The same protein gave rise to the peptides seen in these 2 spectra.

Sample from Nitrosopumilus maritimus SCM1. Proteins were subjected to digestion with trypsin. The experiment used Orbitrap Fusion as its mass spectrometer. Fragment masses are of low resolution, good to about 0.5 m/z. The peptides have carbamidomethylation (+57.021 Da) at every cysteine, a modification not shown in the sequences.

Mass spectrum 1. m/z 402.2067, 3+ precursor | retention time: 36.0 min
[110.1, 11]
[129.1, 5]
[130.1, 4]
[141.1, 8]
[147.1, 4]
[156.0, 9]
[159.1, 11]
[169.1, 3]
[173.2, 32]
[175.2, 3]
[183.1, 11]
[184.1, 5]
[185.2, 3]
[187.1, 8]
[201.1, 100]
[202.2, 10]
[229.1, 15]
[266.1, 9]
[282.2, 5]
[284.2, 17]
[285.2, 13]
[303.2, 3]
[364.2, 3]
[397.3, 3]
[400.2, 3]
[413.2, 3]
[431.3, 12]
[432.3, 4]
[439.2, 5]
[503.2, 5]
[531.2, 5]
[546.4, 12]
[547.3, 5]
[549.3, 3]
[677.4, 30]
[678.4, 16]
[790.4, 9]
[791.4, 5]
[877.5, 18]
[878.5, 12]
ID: DLVSLMDFHK
Assignment confidence: secure
Lower-ranked matches: none in contention
Fragment matches:
a2	201.1
y5	677.4
y7	877.5
y2	284.2
y5 13C	678.4
b2	229.1
y3	431.3
y7 13C	878.5
y4	546.4
imm H	110.1
y6	790.4
y2-H2O	266.1
y1-H2O	129.1
y7++	439.2
y4 13C	547.3
y6 13C	791.4
y3 13C	432.3
y1	147.1
y3-H2O	413.2
b4-H2O	397.3

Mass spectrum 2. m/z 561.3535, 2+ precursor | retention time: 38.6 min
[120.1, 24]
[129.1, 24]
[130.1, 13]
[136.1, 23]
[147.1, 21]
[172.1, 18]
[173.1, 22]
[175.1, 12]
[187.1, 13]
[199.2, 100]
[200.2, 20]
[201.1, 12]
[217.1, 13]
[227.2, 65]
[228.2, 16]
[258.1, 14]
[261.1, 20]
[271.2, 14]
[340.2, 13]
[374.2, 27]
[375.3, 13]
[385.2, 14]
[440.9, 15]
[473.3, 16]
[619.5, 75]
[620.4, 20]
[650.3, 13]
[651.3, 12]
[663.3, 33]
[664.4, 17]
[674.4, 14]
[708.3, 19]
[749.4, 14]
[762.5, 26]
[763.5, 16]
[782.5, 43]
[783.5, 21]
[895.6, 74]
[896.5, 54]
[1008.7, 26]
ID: ILLYPYLVK
Assignment confidence: secure
Lower-ranked matches: none in contention
Fragment matches:
a2	199.2
y5	619.5
y7	895.6
b2	227.2
y7 13C	896.5
y6	782.5
y8	1008.7
y1-H2O	129.1
imm Y	136.1
y1	147.1
y6 13C	783.5
y5 13C	620.4
b6	763.5
b3	340.2

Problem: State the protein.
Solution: Abortive phage infection protein C-terminal domain-containing protein (Nmar_1444, A9A3S8).

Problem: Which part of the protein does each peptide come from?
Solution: DLVSLMDFHK (339-348), ILLYPYLVK (445-453).

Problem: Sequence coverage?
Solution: 19 of its 583 residues (3%).